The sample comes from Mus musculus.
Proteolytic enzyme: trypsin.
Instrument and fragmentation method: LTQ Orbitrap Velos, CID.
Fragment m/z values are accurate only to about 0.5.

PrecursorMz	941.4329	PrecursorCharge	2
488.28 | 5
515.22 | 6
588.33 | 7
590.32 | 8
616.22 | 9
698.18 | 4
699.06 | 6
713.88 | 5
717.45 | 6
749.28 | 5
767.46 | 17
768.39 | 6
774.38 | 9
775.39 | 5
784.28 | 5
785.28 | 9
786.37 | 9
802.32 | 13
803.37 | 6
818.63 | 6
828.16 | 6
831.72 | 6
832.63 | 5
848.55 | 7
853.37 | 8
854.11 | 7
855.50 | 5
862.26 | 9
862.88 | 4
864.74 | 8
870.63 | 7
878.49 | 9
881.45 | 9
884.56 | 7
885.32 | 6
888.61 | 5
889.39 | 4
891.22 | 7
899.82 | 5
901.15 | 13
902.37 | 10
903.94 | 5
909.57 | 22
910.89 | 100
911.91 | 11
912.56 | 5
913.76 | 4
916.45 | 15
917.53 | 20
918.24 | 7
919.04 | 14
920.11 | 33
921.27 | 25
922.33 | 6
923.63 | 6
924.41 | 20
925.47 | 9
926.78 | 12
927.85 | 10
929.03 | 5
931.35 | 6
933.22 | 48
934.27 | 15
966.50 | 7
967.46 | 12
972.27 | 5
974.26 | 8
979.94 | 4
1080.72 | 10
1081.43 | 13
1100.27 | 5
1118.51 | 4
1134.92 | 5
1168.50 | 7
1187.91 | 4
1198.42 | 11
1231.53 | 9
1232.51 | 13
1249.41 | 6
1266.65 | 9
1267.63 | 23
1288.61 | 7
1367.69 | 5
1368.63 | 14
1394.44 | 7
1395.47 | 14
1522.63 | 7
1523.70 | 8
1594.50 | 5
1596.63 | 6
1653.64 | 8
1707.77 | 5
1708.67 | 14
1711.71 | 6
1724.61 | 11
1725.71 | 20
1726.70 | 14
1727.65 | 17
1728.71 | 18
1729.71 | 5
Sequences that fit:
* [TMT6plex]-GC[Nethylmaleimide]TWNGGSNYQANR - 99%
Modified residues: a TMT 6/10/11-plex tag on the N-terminus and N-ethylmaleimide on C2
Chemical formula: C76[13C]4H117N24[15N]O26S
Mass error: +4.5 ppm
Intensity explained: 14%
Cleavages seen: 9 of 13
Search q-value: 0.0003
Source protein: Serine/threonine-protein kinase RIO1 (Riok1, Q922Q2)
Species: Mus musculus
Measured neutral mass: 1880.851 Da
Ion assignments:
m/z 488.28: y4
m/z 909.57: y8
m/z 966.50: y9
m/z 1080.72: y10
m/z 1266.65: y11
m/z 1367.69: y12
m/z 515.22: b2
m/z 616.22: b3
m/z 802.32: b4
m/z 916.45: b5
m/z 1231.53: b9
m/z 1522.63: b11
m/z 1707.77: b13
m/z 784.28: b4-H2O
m/z 588.33: a3
m/z 774.38: a4
m/z 803.37: b4 iso1